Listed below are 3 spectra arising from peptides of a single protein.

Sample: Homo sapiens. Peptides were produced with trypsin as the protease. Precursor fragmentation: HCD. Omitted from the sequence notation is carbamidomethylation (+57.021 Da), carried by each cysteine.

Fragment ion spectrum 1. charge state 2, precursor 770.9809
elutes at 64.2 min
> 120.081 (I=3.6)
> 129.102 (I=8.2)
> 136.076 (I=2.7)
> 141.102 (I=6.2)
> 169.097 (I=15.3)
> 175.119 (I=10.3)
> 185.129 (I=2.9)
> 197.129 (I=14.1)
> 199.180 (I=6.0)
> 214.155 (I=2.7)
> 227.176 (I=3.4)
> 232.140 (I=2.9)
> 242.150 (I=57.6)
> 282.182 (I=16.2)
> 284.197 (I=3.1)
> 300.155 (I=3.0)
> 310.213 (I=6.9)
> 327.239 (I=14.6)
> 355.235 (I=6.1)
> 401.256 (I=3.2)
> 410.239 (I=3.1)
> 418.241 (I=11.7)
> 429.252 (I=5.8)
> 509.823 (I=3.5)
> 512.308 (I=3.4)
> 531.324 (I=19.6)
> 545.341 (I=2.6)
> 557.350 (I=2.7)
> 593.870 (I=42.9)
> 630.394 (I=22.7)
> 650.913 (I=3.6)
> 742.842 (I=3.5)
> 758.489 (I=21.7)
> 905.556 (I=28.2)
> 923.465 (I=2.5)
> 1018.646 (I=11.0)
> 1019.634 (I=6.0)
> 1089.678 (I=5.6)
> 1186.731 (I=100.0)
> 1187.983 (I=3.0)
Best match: AGLLPALFKVLSVGR
Assignment confidence: 0.99
Peak annotations: {"175.119": "y1", "232.140": "y2", "418.241": "y4", "531.324": "y5", "630.394": "y6", "758.489": "y7", "905.556": "y8", "1018.646": "y9", "509.823": "y9^2", "1089.678": "y10", "545.341": "y10^2", "1186.731": "y11", "593.870": "y11^2", "242.150": "b3", "355.235": "b4", "214.155": "a3", "327.239": "a4", "141.102": "int. PA-CO", "169.097": "int. PA", "185.129": "int. AL", "199.180": "int. LL-CO", "227.176": "int. LL", "282.182": "int. LPA", "284.197": "int. GLL", "429.252": "int. PALF", "120.081": "F immonium"}

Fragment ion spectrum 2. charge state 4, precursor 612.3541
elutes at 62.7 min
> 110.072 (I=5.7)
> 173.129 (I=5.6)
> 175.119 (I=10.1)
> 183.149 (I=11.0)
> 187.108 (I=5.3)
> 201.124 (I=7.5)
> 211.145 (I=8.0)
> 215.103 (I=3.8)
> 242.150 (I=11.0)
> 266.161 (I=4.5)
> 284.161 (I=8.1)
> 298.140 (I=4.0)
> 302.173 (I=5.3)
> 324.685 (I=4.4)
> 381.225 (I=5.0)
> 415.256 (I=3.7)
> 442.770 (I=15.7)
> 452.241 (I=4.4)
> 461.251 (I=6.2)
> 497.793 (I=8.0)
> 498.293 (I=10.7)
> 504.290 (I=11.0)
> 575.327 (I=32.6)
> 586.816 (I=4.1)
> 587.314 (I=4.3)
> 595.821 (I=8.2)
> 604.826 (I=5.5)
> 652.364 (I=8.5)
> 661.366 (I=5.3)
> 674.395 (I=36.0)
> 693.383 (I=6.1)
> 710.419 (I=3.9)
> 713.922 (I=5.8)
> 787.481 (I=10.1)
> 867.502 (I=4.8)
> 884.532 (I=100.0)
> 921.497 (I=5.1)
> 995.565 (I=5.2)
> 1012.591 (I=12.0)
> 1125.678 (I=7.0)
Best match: HKWIQIDVTSLLQPLVASNKR
Assignment confidence: 0.99
Peak annotations: {"175.119": "y1", "504.290": "y4", "575.327": "y5", "674.395": "y6", "787.481": "y7", "884.532": "y8", "442.770": "y8^2", "1012.591": "y9", "1125.678": "y10", "713.922": "y13^2", "266.161": "b2", "452.241": "b3", "693.383": "b5", "921.497": "b7", "461.251": "b7^2", "604.826": "b10^2", "661.366": "b11^2", "867.502": "y8-NH3", "995.565": "y9-NH3", "497.793": "y9-H2O^2", "595.821": "b10-H2O^2", "652.364": "b11-H2O^2", "173.129": "int. VT-CO", "183.149": "int. PL-CO", "187.108": "int. DV-CO", "201.124": "int. VT", "211.145": "int. PL", "215.103": "int. DV", "242.150": "int. IQ", "284.161": "int. TSL-H2O", "302.173": "int. TSL", "415.256": "int. TSLL", "110.072": "H immonium"}

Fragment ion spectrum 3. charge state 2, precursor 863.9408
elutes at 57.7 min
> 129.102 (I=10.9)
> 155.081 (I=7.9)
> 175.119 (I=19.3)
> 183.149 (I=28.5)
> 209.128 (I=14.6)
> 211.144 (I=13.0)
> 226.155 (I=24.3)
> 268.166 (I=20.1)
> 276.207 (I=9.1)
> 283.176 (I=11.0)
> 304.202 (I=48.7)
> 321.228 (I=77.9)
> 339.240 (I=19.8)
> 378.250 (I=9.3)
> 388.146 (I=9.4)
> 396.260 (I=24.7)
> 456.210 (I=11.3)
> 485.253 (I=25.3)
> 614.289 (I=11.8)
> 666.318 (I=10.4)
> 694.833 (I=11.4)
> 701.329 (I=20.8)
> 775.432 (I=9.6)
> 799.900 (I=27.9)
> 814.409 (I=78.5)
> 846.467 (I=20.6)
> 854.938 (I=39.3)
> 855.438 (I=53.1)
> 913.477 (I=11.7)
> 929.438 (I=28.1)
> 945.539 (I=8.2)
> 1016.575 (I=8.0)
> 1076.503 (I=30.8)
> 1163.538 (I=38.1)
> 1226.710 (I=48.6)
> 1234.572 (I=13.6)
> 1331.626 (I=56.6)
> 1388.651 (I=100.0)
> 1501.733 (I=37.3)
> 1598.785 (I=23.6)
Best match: KPLGPASFN[Deamidated]LSEYFR
Assignment confidence: 0.99
Peak annotations: {"175.119": "y1", "485.253": "y3", "614.289": "y4", "701.329": "y5", "814.409": "y6", "929.438": "y7", "1076.503": "y8", "1163.538": "y9", "1234.572": "y10", "1331.626": "y11", "666.318": "y11^2", "1388.651": "y12", "694.833": "y12^2", "1501.733": "y13", "1598.785": "y14", "799.900": "y14^2", "226.155": "b2", "339.240": "b3", "396.260": "b4", "913.477": "b9", "209.128": "b2-NH3", "321.228": "b3-H2O", "378.250": "b4-H2O", "854.938": "p-H2O^2", "855.438": "p-NH3^2", "155.081": "int. GP", "183.149": "int. PL-CO", "211.144": "int. PL", "268.166": "int. PLG"}

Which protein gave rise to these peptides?
Growth/differentiation factor 9 (GDF9, O60383).

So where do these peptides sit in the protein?
AGLLPALFKVLSVGR (59-73), HKWIQIDVTSLLQPLVASNKR (209-229), KPLGPASFNLSEYFR (330-344).

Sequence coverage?
Covered residues: 51/454 (11%).